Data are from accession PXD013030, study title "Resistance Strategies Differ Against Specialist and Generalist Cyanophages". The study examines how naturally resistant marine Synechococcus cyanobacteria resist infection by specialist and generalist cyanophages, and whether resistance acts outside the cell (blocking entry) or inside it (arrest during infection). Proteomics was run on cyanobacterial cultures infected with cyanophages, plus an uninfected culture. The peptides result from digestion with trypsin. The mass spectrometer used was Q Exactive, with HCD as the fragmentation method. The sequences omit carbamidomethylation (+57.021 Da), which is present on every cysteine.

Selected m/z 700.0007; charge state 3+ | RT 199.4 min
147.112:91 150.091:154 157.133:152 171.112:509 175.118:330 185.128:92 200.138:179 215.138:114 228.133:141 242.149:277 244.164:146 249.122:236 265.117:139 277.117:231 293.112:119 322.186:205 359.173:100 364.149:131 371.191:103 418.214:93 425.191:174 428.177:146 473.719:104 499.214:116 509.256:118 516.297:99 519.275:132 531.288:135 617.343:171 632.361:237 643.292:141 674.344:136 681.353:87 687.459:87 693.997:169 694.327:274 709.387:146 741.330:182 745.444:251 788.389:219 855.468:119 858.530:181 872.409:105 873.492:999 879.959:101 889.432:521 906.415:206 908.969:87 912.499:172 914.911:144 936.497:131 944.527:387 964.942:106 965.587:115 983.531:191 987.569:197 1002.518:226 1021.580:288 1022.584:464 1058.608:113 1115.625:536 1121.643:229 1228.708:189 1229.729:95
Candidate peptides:
- GIVNNLAEPVFSSDTPMIR, carrying a calcium ion in place of two protons (+37.947 Da) at an undetermined site [0.40]
- anything else [0.60]
Measured neutral mass: 2096.980 Da
Fragment assignments: 171.112: b2+, 175.118: y1+, 516.297: y4+, 617.343: y5+, 693.997: p-H2O+++, 694.327: p-NH3+++, 914.911: y16++